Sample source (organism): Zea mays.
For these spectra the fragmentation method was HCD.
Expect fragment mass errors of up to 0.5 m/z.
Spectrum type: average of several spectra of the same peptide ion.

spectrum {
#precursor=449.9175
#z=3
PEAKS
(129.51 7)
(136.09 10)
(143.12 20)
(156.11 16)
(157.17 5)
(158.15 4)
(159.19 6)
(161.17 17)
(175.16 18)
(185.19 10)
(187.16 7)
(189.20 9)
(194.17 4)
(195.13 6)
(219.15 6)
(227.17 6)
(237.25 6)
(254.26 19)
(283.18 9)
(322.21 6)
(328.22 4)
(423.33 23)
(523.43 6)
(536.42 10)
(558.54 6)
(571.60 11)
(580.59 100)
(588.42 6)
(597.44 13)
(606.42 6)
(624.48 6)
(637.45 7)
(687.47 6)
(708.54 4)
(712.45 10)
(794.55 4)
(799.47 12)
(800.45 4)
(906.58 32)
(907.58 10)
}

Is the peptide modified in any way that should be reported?
No, nothing to report.

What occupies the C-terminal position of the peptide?
Arginine (R).

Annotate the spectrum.
161.17	a2
175.16	y1
189.20	b2
322.21	y2
423.33	y3
536.42	y4
571.60	y10-H2O²⁺
580.59	y10²⁺
637.45	y5
708.54	y6
794.55	b8-H2O
906.58	y8

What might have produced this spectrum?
{"STPRPTATITFR": "99%"}

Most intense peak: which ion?
m/z 580.59 = y10²⁺; the last 10 residues (PRPTATITFR), charge 2+.

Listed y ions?
y1, y2, y3, y4, y5, y6, y8 and y10.

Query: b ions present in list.
b2.